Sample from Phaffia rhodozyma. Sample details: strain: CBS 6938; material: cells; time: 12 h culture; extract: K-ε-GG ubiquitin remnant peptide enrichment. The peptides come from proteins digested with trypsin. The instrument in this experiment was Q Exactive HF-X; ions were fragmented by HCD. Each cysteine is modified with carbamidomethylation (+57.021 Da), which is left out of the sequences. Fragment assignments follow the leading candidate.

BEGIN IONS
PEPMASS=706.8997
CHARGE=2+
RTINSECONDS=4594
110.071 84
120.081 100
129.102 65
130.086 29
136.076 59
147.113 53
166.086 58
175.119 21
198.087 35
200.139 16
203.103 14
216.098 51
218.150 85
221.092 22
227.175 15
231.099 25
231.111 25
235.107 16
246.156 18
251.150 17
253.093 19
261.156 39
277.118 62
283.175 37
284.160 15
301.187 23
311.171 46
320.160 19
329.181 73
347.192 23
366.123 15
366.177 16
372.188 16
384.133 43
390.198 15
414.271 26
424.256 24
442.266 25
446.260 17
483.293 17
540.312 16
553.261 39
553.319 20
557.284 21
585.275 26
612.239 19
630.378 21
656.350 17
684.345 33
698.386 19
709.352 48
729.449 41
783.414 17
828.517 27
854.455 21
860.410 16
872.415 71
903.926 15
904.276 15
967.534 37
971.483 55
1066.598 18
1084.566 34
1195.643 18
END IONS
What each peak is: y1 +K = 147.113, y2 +A = 218.150, y3 +E = 347.192, y4 +V = 446.260, y6 +AL = 630.378, y7 +V = 729.449, y8 +V = 828.517, y9++ +H = 483.293, y10++ +N = 540.312, b2 +YG = 221.092, b5 +LNH = 585.275, b6 +V = 684.345, b7 +V = 783.414, b8 +A = 854.455, b9 +L = 967.534, b10 +V = 1066.598, b11 +E = 1195.643, y1-H2O = 129.102, y1-NH3 = 130.086, y2-H2O = 200.139, y3-H2O = 329.181, a5 = 557.284, a6 = 656.350, parent-NH3++ = 698.386, immonium H = 110.071, immonium Y = 136.076
Peptide call: YGLNHVVALVEAK (secure)
Molecular formula: C65H105N17O18
Theoretical neutral mass: 1411.7823 Da
Error: +1.8 ppm
Backbone bonds with an ion: 11 of 12
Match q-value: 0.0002
Source protein: 60S ribosomal protein L8 (A0A0F7SPL4)
Protein positions: 137-149
Organism: Phaffia rhodozyma
Stretches of unproven order: Y1-G2
Likely co-fragmented peptide: GGTLLVYGVYENK (2+, m/z 706.87): b3 = 216.098, y2 = 261.156, y3 = 390.198, b5 = 442.266, y4 = 553.261, y6 = 709.352, y7 = 872.415, y8 = 971.483, y9 = 1084.566